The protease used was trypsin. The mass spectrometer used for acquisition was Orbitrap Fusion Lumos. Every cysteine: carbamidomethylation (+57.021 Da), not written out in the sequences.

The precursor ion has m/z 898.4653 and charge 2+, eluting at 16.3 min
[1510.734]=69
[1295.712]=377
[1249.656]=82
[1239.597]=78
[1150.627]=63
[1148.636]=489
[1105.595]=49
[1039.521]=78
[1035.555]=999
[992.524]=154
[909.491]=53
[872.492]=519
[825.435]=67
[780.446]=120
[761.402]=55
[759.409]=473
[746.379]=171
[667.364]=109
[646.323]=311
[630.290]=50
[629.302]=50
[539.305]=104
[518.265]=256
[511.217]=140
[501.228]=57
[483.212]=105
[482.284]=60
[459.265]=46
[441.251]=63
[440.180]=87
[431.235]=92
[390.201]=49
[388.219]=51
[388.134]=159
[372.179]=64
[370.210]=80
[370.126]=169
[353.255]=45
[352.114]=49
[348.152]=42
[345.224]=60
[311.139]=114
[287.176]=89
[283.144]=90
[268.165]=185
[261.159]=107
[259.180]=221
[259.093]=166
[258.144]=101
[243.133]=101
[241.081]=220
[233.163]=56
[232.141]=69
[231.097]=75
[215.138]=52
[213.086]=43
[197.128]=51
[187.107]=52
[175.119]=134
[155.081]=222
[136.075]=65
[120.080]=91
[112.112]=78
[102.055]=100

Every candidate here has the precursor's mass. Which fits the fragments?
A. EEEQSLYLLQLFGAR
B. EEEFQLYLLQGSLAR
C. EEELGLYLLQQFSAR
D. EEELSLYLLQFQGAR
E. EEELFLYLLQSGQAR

E; EEELFLYLLQSGQAR. Number of matched b and y ions: 3 for A, 3 for B, 5 for C, 6 for D and 11 for E.

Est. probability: 99%
Fragment assignments: 102.06 is a1, 120.08 is imm(F), 136.08 is imm(Y), 175.12 is y1, 215.14 is int EL-CO, 231.10 is a2, 233.16 is int LF-CO, 241.08 is b2-H2O, 243.13 is int EL, 259.09 is b2, 261.16 is int LF, 370.13 is b3-H2O, 388.13 is b3, 390.20 is int ELF, 431.24 is y4, 483.21 is b4-H2O, 518.27 is y5, 629.30 is y6-NH3, 646.32 is y6, 759.41 is y7, 825.44 is y14-NH3^2, 872.49 is y8, 1035.56 is y9, 1148.64 is y10, 1295.71 is y11